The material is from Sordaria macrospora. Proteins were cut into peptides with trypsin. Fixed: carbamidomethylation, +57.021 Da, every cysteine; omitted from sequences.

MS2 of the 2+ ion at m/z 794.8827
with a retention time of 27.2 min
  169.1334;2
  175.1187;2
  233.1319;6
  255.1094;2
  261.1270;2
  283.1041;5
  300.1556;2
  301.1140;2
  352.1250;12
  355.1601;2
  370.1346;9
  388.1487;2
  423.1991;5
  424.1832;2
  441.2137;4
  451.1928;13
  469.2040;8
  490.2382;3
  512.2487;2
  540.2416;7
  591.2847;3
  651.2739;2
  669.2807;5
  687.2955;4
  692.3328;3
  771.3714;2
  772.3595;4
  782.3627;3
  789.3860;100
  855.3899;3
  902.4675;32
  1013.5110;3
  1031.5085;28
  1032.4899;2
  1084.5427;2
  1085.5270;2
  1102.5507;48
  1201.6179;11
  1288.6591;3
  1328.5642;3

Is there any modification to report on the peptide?
Modifications to report: none.

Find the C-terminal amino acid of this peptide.
R, that is, arginine.

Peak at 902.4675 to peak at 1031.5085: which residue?
It works out to 129.0410, which fits glutamate (E) (residue mass 129.0426).

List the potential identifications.
EGGGSVAELPTTNNSR (0.99)

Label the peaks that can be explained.
789.3860 = y(7); 1102.5507 = y(10); 902.4675 = y(8); 1031.5085 = y(9); 1201.6179 = y(11); 370.1346 = b(5)-H2O; 469.2040 = b(6)-H2O; 540.2416 = b(7)-H2O; 669.2807 = b(8)-H2O; 283.1041 = b(4)-H2O; 687.2955 = b(8); 772.3595 = y(7)-NH3; 591.2847 = y(5); 1288.6591 = y(12); 1013.5110 = y(9)-H2O; 782.3627 = b(9)-H2O; 692.3328 = y(6); 490.2382 = y(4); 771.3714 = y(7)-H2O; 300.1556 = VAE internal; 175.1187 = y(1); 388.1487 = b(5); 301.1140 = b(4); 1084.5427 = y(10)-H2O; 1085.5270 = y(10)-NH3